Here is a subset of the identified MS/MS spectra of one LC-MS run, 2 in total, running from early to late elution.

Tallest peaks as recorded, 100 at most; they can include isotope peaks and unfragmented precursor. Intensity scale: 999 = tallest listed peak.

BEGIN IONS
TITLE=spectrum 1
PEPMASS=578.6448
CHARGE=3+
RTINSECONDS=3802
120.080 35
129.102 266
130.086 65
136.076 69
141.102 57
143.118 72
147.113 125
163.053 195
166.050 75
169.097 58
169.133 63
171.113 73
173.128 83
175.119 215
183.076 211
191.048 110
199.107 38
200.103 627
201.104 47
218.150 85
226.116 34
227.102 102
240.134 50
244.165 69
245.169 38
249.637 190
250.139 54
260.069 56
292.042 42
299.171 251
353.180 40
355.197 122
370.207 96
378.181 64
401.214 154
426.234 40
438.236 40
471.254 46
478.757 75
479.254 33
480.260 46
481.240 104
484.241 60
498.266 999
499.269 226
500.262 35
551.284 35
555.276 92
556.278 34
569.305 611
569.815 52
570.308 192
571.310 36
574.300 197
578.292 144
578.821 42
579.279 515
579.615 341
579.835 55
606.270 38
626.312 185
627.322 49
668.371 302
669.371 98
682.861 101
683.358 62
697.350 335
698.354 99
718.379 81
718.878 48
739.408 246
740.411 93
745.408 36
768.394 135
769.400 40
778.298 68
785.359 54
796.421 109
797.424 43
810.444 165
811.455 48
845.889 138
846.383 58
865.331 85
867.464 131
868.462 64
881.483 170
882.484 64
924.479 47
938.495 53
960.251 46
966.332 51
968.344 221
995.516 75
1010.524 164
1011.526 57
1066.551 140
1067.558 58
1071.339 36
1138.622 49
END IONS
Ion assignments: internal AP-28 = 141.102 | internal VA-28 = 143.118 | internal AP = 169.097 | internal VA = 171.113 | y1 = 175.119 | b2-17 = 183.076 | internal PE-28 = 199.107 | b2 = 200.103 | b2+i = 201.104 | internal PE = 227.102 | y4^2 = 249.637 | y4^2+i = 250.139 | b3 = 299.171 | b4-17 = 353.180 | internal PEK = 355.197 | b4 = 370.207 | y3 = 401.214 | internal APEK = 426.234 | y14^3 = 479.254 | y4-18 = 480.260 | y4-17 = 481.240 | internal PEKE = 484.241 | y4 = 498.266 | y4+i = 499.269 | internal PEKEA = 555.276 | internal PEKEA+i = 556.278 | y5 = 569.305 | y11^2 = 569.815 | y5+i = 570.308 | y5+2i = 571.310 | internal PEKEAA = 626.312 | y6 = 668.371 | y6+i = 669.371 | y13^2 = 682.861 | y13^2+i = 683.358 | y14^2 = 718.379 | y14^2+i = 718.878 | y7 = 739.408 | y7+i = 740.411 | y8 = 810.444 | prec^2 = 867.464 | y9 = 881.483 | y9+i = 882.484 | b9 = 924.479 | b10 = 995.516 | y10 = 1010.524 | y10+i = 1011.526 | b11 = 1066.551 | b11+i = 1067.558 | y11 = 1138.622
Ranking: {"AQVAPEKEAAAVAPPER": "firm"}
Residues whose order the peaks leave open: A1-Q2, P5-E6, P15-E16

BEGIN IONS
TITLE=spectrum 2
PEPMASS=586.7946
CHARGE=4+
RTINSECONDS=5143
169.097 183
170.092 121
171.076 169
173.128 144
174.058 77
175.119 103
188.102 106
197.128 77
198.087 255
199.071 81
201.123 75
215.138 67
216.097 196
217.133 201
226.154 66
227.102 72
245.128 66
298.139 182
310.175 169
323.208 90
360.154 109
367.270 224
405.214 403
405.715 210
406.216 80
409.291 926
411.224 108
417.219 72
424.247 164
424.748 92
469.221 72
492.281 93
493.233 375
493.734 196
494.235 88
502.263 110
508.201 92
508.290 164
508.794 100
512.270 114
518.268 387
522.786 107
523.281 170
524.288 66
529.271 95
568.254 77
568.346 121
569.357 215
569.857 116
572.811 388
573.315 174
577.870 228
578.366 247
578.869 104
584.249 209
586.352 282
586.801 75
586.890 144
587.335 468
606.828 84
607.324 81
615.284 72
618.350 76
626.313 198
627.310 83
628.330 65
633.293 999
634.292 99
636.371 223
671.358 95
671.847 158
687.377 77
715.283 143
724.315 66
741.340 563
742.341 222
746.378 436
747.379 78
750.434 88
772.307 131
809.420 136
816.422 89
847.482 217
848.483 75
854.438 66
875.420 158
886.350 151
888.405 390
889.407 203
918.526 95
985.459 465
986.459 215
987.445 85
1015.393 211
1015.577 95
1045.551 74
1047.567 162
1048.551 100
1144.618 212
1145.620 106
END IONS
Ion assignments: a2 = 188.102 | b2-18 = 198.087 | b2-17 = 199.071 | b2 = 216.097 | internal PAE = 298.139 | y2 = 310.175 | internal PPK = 323.208 | internal PFD = 360.154 | y3 = 411.224 | y8^2 = 493.233 | y8^2+i = 493.734 | y8^2+2i = 494.235 | y4 = 512.270 | b10-18^2 = 522.786 | b10-17^2 = 523.281 | b12-18^2 = 606.828 | y5 = 626.313 | b13-17^2 = 671.847 | y6-17 = 724.315 | y6 = 741.340 | y6+i = 742.341 | y7 = 888.405 | y7+i = 889.407 | y8 = 985.459 | y8+i = 986.459 | b10-17 = 1045.551
Ranking: {"QSPPKKPAPMPAEPFDNTTYK": "good"}
Residues whose order the peaks leave open: Q1-S2, P3-E13, Y20-K21
Probably mixed in: HM[Oxidation]ALDMGNEIDTQNR (3+, m/z 587.60): y1 = 175.119 | y3 = 417.219 | b4 = 469.221 | y4 = 518.268 | b5 = 584.249 | y5 = 633.293 | b6 = 715.283 | y6 = 746.378 | b7 = 772.307 | y7 = 875.420 | b8 = 886.350 | b9 = 1015.393

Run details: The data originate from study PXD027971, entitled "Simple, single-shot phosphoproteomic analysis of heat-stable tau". Species listed for the study: Macaca mulatta and Rattus norvegicus. The study develops an antibody-free, single-shot LC-MS/MS method to profile phosphorylation across the whole heat-stable tau protein, first in young versus aged rat frontal cortex and then in rhesus macaque prefrontal cortex. Macaques of different ages, young (<18 years) and aged (>18 years), including an aged animal with known low tau phosphorylation, were analysed. Each sample was run as total lysate and after TiO2 phosphopeptide enrichment, using either DTT or TCEP reduction. Conditions of this sample: material: dorsolateral prefrontal cortex; time: 25.3 years of age; age group: aged; extract: heat-stable fraction, total lysate (unenriched). The proteins were cleaved with trypsin. Mass spectrometer used: Q Exactive.